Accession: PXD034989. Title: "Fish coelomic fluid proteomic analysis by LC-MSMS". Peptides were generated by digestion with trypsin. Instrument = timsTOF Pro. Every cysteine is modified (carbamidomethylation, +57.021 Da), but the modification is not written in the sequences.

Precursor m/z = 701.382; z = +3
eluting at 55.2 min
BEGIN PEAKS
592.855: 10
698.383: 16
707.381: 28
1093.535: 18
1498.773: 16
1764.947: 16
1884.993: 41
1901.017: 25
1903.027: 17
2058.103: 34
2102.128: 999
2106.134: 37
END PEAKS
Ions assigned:
707.381  y6
1093.535  y9
698.383  b12++
1764.947  b16
1884.993  y16-NH3
2102.128  parent
Possible sequences:
#1 TVTLLIRPDRDDIGAQYR [0.60]
#2 something else [0.40]
Measured neutral mass: 2101.124 Da